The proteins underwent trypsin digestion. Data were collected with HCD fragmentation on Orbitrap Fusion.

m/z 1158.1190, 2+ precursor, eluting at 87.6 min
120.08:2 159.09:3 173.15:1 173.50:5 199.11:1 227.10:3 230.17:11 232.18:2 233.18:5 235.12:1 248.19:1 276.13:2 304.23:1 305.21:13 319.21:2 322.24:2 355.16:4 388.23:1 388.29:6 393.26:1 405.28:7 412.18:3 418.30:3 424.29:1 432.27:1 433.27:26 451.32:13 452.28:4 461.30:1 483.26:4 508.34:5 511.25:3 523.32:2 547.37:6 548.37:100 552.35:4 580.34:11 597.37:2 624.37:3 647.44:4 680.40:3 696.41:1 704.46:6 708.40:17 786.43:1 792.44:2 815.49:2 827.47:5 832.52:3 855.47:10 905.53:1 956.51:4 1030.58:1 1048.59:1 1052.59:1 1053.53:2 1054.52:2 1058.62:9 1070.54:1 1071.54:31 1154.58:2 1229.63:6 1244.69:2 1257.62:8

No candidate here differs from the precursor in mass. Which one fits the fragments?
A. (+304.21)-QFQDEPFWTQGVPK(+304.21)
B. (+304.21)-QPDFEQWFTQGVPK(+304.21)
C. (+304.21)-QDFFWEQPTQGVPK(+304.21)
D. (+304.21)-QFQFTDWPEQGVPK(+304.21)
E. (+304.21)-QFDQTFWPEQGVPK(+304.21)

D
Matched b and y ions: 8 for A, 6 for B, 6 for C, 14 for D and 11 for E.

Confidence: 99%
Interpreted peaks: 451.32 [y1]; 548.37 [y2]; 647.44 [y3]; 704.46 [y4]; 832.52 [y5]; 1058.62 [y7]; 1244.69 [y8]; 433.27 [b1]; 580.34 [b2]; 708.40 [b3]; 855.47 [b4]; 956.51 [b5]; 1071.54 [b6]; 1257.62 [b7]; 815.49 [y5-NH3]; 1053.53 [b6-H2O]; 1054.52 [b6-NH3]; 405.28 [a1]; 552.35 [a2]; 680.40 [a3]; 827.47 [a4]; 1229.63 [a7]; 199.11 [int(PE-CO)]; 227.10 [int(PE)]; 276.13 [int(FQ)]; 355.16 [int(PEQ)]; 412.18 [int(PEQG)]; 511.25 [int(PEQGV)]; 120.08 [imm(F)]; 159.09 [imm(W)]; 305.21 [tag ion]